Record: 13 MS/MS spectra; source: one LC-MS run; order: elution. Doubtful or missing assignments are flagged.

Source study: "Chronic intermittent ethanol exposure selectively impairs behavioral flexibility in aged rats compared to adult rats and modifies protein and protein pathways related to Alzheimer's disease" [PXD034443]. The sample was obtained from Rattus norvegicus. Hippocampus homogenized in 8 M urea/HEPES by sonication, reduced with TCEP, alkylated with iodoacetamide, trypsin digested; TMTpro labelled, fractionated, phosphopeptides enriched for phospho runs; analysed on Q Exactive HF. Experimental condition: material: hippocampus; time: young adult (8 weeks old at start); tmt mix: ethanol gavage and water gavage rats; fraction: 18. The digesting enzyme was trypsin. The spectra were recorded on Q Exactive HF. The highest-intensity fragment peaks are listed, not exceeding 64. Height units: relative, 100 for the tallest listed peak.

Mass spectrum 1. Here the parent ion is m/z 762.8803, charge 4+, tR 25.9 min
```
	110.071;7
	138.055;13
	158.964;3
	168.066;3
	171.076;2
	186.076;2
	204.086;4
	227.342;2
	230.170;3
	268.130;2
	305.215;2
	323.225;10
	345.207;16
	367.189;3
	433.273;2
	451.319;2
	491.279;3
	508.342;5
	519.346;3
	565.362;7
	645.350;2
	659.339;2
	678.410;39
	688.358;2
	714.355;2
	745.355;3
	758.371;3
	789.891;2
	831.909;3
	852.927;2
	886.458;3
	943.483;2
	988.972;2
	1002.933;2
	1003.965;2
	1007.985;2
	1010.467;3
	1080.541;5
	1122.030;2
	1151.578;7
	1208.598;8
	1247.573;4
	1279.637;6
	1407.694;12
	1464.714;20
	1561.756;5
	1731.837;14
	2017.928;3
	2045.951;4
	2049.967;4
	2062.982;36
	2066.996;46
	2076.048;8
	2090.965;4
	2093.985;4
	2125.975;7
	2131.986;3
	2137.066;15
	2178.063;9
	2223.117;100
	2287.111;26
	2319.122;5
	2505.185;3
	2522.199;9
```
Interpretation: (tmtpro)-GEPGP(ox)QGHAGAQGPP(ox)GPP(ox)GNNGSP(ox)GGK(tmtpro)
ID confidence: 0.40
Other contenders: (tmtpro)-GEP(ox)GPQGHAGAQGPP(ox)GPP(ox)GNNGSP(ox)GGK(tmtpro) (confidence 0.25); something else (confidence 0.35)
Same sequence; the site is what is uncertain.
Identified fragments under the best match: y1 (451.319), y2 (508.342), y3 (565.362), y4 (678.410), y11^2 (659.339), b2 (491.279), b4 (645.350), b6 (886.458), b7 (943.483), b8 (1080.541), b9 (1151.578), b10 (1208.598), b11 (1279.637), b12 (1407.694), b13 (1464.714), b14 (1561.756), b16 (1731.837), parent-H2O^4 (758.371), int(PGP(ox)) (268.130), H immonium (110.071), cleaved tag (305.215)

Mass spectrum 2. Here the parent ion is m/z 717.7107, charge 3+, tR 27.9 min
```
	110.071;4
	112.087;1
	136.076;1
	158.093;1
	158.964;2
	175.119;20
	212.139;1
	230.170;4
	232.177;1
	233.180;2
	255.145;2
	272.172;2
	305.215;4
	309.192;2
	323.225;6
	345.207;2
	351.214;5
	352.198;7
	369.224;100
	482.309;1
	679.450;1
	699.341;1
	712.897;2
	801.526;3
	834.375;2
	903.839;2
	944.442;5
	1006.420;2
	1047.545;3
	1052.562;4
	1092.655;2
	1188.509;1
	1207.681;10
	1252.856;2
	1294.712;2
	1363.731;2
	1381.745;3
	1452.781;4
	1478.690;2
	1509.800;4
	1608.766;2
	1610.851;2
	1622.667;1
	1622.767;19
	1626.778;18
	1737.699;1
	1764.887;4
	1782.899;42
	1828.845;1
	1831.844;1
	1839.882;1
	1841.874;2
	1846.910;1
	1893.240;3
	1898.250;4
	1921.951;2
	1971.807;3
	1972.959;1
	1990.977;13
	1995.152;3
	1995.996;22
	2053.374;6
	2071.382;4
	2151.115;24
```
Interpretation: (tmtpro)-PK(tmtpro)EEDSSAGTGDPPR
ID confidence: 0.99
Other contenders: none in contention
Identified fragments: y1 (175.119), y2 (272.172), y3 (369.224), y7 (699.341), y10 (944.442), y12 (1188.509), b3^2 (482.309), b4 (1092.655), b5 (1207.681), b6 (1294.712), b7 (1381.745), b8 (1452.781), b9 (1509.800), b10 (1610.851), b12 (1782.899), y1-NH3 (158.093), y2-NH3 (255.145), y3-H2O (351.214), y3-NH3 (352.198), b7-H2O (1363.731), b12-H2O (1764.887), parent (2151.115), R-NH3 immonium (112.087), cleaved tag (305.215)

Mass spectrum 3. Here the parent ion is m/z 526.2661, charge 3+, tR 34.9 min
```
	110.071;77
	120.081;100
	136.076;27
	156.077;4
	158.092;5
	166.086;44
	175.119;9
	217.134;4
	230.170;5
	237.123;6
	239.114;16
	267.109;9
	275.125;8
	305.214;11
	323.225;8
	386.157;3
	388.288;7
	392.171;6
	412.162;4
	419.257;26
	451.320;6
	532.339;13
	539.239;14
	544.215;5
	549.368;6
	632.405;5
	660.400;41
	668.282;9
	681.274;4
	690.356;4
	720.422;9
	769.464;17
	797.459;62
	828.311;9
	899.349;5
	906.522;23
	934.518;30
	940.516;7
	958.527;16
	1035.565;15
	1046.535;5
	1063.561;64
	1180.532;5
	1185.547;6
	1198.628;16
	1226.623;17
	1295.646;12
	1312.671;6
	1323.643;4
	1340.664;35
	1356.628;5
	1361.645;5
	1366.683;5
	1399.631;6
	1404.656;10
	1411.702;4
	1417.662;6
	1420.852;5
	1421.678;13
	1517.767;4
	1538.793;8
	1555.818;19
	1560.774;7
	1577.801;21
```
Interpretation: (tmtpro)-NLQHHEYNAF
ID confidence: 0.99
Other contenders: none in contention
Identified fragments: y1 (166.086), y2 (237.123), b1 (419.257), b2 (532.339), b3 (660.400), b4 (797.459), b5 (934.518), b6 (1063.561), b7 (1226.623), b8 (1340.664), b9 (1411.702), b6-NH3 (1046.535), b8-NH3 (1323.643), a3 (632.405), a4 (769.464), a5 (906.522), a6 (1035.565), a7 (1198.628), a8 (1312.671), int(HE-CO) (239.114), int(HE) (267.109), int(HH) (275.125), int(HEYN) (544.215), H immonium (110.071), F immonium (120.081), Y immonium (136.076), cleaved tag (305.214)

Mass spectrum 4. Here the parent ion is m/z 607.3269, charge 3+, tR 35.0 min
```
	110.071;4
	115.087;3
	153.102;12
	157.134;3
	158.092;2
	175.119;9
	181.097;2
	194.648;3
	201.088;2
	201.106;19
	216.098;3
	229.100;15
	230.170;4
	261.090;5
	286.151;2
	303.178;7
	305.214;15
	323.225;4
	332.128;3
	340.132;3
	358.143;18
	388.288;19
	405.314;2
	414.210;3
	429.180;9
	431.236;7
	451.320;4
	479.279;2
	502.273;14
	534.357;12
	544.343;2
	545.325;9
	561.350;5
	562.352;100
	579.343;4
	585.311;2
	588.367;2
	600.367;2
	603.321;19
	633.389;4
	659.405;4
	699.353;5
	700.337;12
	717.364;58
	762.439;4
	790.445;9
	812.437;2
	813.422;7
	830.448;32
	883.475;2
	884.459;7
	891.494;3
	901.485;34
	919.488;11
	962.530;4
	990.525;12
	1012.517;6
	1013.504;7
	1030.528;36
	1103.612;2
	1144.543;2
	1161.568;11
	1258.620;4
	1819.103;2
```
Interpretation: (tmtpro)-KEPMEALNTAQGAR
ID confidence: 0.75
Other contenders: K(tmtpro)EPMEALNTAQGAR (confidence 0.25)
Same sequence; the site is what is uncertain.
Identified fragments under the best match: y1 (175.119), y3 (303.178), y4 (431.236), y5 (502.273), y6 (603.321), y7 (717.364), y8 (830.448), y9 (901.485), y10 (1030.528), y11 (1161.568), y12 (1258.620), b2 (562.352), b3 (659.405), b4 (790.445), b5 (919.488), b6 (990.525), b7 (1103.612), y1-NH3 (158.092), y3-NH3 (286.151), y4-NH3 (414.210), y6-H2O (585.311), y7-H2O (699.353), y7-NH3 (700.337), y8-H2O (812.437), y8-NH3 (813.422), y9-H2O (883.475), y9-NH3 (884.459), y10-H2O (1012.517), y10-NH3 (1013.504), y11-NH3 (1144.543), b2-H2O (544.343), b2-NH3 (545.325), a1 (405.314), a2 (534.357), a5 (891.494), a6 (962.530), int(EA) (201.088), int(PM-CO) (201.106), int(NT) (216.098), int(PM) (229.100), int(ME) (261.090), int(MEA) (332.128), int(EPM-H2O) (340.132), int(EPM) (358.143), int(PMEA) (429.180), cleaved tag (305.214)

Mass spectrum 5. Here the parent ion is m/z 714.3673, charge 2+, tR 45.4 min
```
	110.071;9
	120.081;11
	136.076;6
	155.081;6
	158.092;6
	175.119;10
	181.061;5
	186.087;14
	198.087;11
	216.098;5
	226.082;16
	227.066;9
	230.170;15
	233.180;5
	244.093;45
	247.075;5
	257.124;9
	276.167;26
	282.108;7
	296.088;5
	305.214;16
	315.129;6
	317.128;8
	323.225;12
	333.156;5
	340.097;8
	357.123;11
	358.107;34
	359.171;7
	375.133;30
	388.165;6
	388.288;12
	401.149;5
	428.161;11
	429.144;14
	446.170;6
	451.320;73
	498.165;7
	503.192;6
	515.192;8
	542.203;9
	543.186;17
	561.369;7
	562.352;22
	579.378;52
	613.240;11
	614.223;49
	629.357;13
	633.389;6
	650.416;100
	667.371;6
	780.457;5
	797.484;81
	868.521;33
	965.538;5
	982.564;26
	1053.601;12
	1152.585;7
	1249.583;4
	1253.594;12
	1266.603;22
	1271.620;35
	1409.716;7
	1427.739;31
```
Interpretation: QDMANAFAQK(tmtpro)
ID confidence: 0.99
Other contenders: none in contention
Identified fragments: y1 (451.320), y2 (579.378), y3 (650.416), y4 (797.484), y5 (868.521), y6 (982.564), y7 (1053.601), b2 (244.093), b3 (375.133), b4 (446.170), y2-H2O (561.369), y2-NH3 (562.352), y3-NH3 (633.389), y4-NH3 (780.457), y6-NH3 (965.538), b2-H2O (226.082), b2-NH3 (227.066), b3-H2O (357.123), b3-NH3 (358.107), b4-H2O (428.161), b4-NH3 (429.144), b5-H2O (542.203), b5-NH3 (543.186), b6-H2O (613.240), b6-NH3 (614.223), a2 (216.098), int(AN-CO) (158.092), int(AN) (186.087), int(DM) (247.075), int(ANA) (257.124), int(MAN) (317.128), int(NAF) (333.156), int(MANA) (388.165), F immonium (120.081), cleaved tag (305.214)

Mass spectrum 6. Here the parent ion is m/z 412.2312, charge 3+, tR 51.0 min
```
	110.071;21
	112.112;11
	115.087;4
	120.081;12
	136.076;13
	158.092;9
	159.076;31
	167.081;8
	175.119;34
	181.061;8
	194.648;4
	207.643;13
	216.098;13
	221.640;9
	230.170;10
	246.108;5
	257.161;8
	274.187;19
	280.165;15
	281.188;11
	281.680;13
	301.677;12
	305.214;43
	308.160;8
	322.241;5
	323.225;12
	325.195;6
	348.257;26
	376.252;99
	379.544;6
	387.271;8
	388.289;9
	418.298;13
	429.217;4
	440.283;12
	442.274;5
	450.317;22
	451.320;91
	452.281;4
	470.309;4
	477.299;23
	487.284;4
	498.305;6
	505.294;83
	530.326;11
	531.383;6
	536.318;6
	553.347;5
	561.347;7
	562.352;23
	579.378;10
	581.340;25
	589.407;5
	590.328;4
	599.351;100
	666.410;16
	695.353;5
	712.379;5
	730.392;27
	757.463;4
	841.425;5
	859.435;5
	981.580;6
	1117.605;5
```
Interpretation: (tmtpro)-AEMET(-h2o)LVR
ID confidence: 0.70
Other contenders: (tmtpro)-AEME(-h2o)TLVR (confidence 0.20)
Same sequence; the site is what is uncertain.
Identified fragments under the best match: y1 (175.119), y2 (274.187), y3 (387.271), y4 (470.309), y5 (599.351), y6 (730.392), y7 (859.435), b1 (376.252), b2 (505.294), y1-NH3 (158.092), y2-NH3 (257.161), y5-H2O (581.340), y6-H2O (712.379), y7-H2O (841.425), b2-H2O (487.284), a1 (348.257), a2 (477.299), cleaved tag (305.214)

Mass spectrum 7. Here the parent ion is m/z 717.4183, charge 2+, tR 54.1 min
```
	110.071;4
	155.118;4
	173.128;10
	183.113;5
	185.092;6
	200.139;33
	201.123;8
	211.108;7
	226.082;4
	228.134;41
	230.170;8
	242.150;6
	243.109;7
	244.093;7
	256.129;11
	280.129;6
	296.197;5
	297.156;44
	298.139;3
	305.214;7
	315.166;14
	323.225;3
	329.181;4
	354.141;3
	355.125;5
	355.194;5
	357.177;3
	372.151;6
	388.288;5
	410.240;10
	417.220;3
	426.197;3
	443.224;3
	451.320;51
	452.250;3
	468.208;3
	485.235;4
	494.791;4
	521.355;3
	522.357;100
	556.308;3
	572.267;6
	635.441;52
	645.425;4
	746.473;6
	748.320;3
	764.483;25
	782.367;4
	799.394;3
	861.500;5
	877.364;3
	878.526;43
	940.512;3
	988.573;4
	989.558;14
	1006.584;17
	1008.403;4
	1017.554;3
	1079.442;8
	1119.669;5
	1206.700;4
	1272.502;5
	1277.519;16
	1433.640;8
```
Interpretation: NLSLQNEIAK(tmtpro)
ID confidence: 0.99
Other contenders: none in contention
Identified fragments: y1 (451.320), y2 (522.357), y3 (635.441), y4 (764.483), y5 (878.526), y6 (1006.584), y7 (1119.669), y8 (1206.700), b2 (228.134), b3 (315.166), b5 (556.308), b7 (799.394), y4-H2O (746.473), y5-NH3 (861.500), y6-H2O (988.573), y6-NH3 (989.558), y6-H2O^2 (494.791), b2-NH3 (211.108), b3-H2O (297.156), b3-NH3 (298.139), b4-H2O (410.240), b7-NH3 (782.367), a2 (200.139), int(LS-CO) (173.128), int(LS-H2O) (183.113), int(LS) (201.123), int(NE-H2O) (226.082), int(LQ) (242.150), int(QN) (243.109), int(NE) (244.093), int(SLQ) (329.181), int(QNE-H2O) (354.141), int(NEI) (357.177), int(QNE) (372.151), int(SLQN) (443.224), int(LQNE) (485.235), cleaved tag (305.214)

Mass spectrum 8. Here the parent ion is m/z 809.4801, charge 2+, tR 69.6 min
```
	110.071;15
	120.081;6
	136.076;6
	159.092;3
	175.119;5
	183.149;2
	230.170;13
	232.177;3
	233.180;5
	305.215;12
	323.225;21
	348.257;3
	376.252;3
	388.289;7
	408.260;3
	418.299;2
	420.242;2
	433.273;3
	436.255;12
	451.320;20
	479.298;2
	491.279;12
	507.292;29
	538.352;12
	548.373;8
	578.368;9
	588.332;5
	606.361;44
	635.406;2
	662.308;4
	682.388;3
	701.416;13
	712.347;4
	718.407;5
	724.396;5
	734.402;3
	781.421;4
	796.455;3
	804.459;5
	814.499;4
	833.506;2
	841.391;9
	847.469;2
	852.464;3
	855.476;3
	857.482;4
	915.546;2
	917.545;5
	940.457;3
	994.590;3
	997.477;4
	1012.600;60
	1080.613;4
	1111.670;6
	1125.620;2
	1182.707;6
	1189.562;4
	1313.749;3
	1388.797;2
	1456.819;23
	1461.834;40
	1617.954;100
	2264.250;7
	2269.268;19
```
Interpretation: (tmtpro)-MAVPTIYSK(tmtpro)
ID confidence: 0.99
Other contenders: none in contention
Identified fragments: y1 (451.320), y2 (538.352), y3 (701.416), y4 (814.499), y5 (915.546), y6 (1012.600), y7 (1111.670), y8 (1182.707), b1 (436.255), b2 (507.292), b3 (606.361), b5 (804.459), b6 (917.545), b7 (1080.613), y6-H2O (994.590), a1 (408.260), a2 (479.298), a3 (578.368), parent (1617.954), Y immonium (136.076), cleaved tag (305.215)

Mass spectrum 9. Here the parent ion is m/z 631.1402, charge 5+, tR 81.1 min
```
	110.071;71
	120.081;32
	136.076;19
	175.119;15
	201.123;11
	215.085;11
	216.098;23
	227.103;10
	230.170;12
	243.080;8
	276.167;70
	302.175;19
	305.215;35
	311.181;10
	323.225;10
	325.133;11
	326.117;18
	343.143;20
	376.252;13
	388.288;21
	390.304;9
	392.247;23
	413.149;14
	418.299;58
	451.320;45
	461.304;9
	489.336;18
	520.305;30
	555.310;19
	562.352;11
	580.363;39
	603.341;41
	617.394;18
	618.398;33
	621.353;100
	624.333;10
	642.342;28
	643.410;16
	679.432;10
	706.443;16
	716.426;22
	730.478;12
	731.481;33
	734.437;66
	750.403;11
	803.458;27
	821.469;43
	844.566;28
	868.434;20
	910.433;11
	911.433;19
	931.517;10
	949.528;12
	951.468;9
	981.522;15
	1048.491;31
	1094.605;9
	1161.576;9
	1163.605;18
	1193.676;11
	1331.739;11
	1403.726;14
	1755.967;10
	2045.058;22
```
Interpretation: (tmtpro)-SYSPELIVHPVLDSSDAVEEVEK(tmtpro) with an M+1 precursor
ID confidence: 0.90
Other contenders: none in contention
Identified fragments: y1 (451.320), y2 (580.363), y3 (679.432), b1 (392.247), b2 (555.310), b3 (642.342), b5 (868.434), b6 (981.522), b7 (1094.605), b8 (1193.676), y2-H2O (562.352), b3-H2O (624.333), H immonium (110.071), Y immonium (136.076), cleaved tag (305.215)

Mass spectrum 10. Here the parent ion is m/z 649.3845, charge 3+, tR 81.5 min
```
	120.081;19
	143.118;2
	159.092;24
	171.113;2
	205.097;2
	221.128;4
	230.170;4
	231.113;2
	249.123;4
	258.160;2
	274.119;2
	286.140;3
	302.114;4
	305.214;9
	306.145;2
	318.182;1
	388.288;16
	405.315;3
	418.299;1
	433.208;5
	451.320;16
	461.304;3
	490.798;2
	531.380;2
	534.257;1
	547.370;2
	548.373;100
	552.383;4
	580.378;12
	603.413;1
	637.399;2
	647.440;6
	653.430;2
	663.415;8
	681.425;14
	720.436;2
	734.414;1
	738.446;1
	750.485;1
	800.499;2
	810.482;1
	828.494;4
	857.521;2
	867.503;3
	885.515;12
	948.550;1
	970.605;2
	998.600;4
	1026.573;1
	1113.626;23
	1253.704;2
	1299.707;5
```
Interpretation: K(tmtpro)FTFGLDWVPK(tmtpro)
ID confidence: 0.95
Other contenders: none in contention
Identified fragments: y1 (451.320), y2 (548.373), y3 (647.440), y5 (948.550), b2 (580.378), b3 (681.425), b4 (828.494), b5 (885.515), b6 (998.600), b7 (1113.626), b8 (1299.707), b3-H2O (663.415), b4-H2O (810.482), b5-H2O (867.503), b6-H2O^2 (490.798), a1 (405.315), a2 (552.383), a3 (653.430), a4 (800.499), a5 (857.521), a6 (970.605), int(GL-CO) (143.118), int(GL) (171.113), int(FG) (205.097), int(FT-CO) (221.128), int(FT-H2O) (231.113), int(FT) (249.123), int(DW-CO) (274.119), int(GLD) (286.140), int(DW) (302.114), int(TFG) (306.145), int(FGL) (318.182), int(FGLD) (433.208), F immonium (120.081), W immonium (159.092), cleaved tag (305.214)

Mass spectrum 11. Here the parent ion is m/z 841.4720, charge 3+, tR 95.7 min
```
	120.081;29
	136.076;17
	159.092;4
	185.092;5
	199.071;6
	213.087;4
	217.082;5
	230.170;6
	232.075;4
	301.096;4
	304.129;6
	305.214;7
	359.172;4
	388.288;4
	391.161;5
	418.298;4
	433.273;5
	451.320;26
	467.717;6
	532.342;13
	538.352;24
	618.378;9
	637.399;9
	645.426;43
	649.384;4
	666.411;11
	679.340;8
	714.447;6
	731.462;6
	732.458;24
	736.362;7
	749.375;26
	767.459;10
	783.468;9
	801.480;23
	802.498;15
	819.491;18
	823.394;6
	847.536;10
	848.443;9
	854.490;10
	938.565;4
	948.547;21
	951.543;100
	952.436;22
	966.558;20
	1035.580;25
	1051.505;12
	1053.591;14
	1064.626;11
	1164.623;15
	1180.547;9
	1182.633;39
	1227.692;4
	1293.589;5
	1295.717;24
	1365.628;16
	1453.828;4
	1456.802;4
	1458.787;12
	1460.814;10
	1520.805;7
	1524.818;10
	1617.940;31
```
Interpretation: (tmtpro)-NLISSFSELYLPSTQSK(tmtpro)
ID confidence: 0.98
Other contenders: none in contention
Identified fragments: y1 (451.320), y2 (538.352), y3 (666.411), y4 (767.459), y5 (854.490), y6 (951.543), y7 (1064.626), y8 (1227.692), b2 (532.342), b3 (645.426), b4 (732.458), b5 (819.491), b6 (966.558), b7 (1053.591), b8 (1182.633), b9 (1295.717), b10 (1458.787), y3-NH3 (649.384), b4-H2O (714.447), b5-H2O (801.480), b6-H2O (948.547), b7-H2O (1035.580), b8-H2O (1164.623), a6 (938.565), int(PS) (185.092), int(SE-H2O) (199.071), int(SE) (217.082), F immonium (120.081), Y immonium (136.076), cleaved tag (305.214)

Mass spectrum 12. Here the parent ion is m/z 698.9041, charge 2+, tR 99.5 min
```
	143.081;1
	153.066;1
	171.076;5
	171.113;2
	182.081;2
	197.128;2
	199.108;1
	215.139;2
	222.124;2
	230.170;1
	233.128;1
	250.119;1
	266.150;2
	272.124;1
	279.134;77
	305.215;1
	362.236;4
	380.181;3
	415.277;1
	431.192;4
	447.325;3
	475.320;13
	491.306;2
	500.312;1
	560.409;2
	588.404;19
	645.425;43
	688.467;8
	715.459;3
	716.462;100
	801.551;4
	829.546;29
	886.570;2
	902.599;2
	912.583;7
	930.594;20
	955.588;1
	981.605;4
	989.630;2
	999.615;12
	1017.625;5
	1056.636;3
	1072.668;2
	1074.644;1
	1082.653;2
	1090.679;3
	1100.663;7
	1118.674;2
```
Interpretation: (tmtpro)-GLLGALTSTPY
ID confidence: 0.99
Other contenders: none in contention
Identified fragments: y1 (182.081), y2 (279.134), y3 (380.181), b1 (362.236), b2 (475.320), b3 (588.404), b4 (645.425), b5 (716.462), b6 (829.546), b7 (930.594), b8 (1017.625), b9 (1118.674), b7-H2O (912.583), b8-H2O (999.615), b9-H2O (1100.663), a2 (447.325), a3 (560.409), a5 (688.467), a6 (801.551), a7 (902.599), a8 (989.630), a9 (1090.679), int(LG) (171.113), int(LT-H2O) (197.128), int(TP) (199.108), int(LT) (215.139), cleaved tag (305.215)

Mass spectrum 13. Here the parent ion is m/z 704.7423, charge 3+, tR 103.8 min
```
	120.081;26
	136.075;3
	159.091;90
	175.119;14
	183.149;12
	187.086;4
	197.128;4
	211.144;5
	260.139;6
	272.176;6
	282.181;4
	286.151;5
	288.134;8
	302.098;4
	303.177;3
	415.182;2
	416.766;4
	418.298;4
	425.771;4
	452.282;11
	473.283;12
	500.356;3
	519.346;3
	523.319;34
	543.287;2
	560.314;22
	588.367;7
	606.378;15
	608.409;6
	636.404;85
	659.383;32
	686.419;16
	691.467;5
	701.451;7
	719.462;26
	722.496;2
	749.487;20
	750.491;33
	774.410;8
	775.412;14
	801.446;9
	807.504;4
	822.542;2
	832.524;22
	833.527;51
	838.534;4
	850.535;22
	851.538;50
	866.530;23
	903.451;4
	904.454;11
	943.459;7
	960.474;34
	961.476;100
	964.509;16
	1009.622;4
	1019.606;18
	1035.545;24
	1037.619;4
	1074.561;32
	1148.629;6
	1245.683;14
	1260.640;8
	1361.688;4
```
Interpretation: (tmtpro)-LTSLFPIAYDGEVLLR with an M+1 precursor
ID confidence: 0.99
Other contenders: none in contention
Identified fragments: y1 (175.119), y4 (500.356), y6 (686.419), y7 (801.446), y8 (964.509), y9 (1035.545), y10 (1148.629), y11 (1245.683), b1 (418.298), b2 (519.346), b3 (606.378), b4 (719.462), b5 (866.530), b3-H2O (588.367), b4-H2O (701.451), a4 (691.467), a5 (838.534), int(PIA) (282.181), int(DGE) (302.098), F immonium (120.081), Y immonium (136.075)